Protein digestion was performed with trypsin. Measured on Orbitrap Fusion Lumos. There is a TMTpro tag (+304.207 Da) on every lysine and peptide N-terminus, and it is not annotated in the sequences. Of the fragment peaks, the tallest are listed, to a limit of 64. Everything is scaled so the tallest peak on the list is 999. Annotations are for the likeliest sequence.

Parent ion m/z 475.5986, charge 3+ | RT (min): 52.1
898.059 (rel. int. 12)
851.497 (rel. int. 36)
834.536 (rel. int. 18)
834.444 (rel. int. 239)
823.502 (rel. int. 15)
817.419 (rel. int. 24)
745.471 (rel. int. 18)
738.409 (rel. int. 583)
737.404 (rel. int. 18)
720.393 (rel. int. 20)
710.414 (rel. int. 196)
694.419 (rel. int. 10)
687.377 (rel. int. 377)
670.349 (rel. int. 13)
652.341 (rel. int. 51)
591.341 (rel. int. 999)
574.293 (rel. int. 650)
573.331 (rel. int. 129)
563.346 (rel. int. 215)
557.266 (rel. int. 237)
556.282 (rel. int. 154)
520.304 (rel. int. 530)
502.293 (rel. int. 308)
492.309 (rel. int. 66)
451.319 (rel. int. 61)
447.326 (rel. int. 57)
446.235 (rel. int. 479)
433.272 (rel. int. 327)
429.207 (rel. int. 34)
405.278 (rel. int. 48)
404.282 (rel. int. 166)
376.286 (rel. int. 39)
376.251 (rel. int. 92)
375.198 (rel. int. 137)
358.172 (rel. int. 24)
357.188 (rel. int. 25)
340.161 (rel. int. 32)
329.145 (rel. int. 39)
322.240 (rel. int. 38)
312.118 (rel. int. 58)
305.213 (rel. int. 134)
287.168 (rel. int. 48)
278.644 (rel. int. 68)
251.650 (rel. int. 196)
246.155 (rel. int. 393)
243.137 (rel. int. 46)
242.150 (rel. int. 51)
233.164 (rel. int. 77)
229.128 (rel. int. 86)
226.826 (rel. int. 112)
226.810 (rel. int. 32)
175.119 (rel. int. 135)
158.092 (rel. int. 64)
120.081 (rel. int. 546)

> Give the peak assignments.
  175.119 y1
  246.155 y2
  375.198 y3
  446.235 y4
  574.293 y5
  687.377 y6
  834.444 y7
  433.272 b1
  520.304 b2
  591.341 b3
  738.409 b4
  851.497 b5
  158.092 y1-NH3
  229.128 y2-NH3
  357.188 y3-H2O
  358.172 y3-NH3
  429.207 y4-NH3
  556.282 y5-H2O
  557.266 y5-NH3
  278.644 y5-H2O++
  670.349 y6-NH3
  817.419 y7-NH3
  502.293 b2-H2O
  573.331 b3-H2O
  720.393 b4-H2O
  405.278 a1
  492.309 a2
  563.346 a3
  710.414 a4
  823.502 a5
  242.150 int(LQ)
  329.145 int(QAE)
  120.081 imm(F)
  305.213 whole tag

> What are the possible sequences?
1) QSAFLQAEAR: 0.99

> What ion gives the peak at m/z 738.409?
m/z 738.409 is labelled b4, which refers to the first 4 residues (QSAF), charge 1+.

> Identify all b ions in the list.
b1, b2, b3, b4 and b5.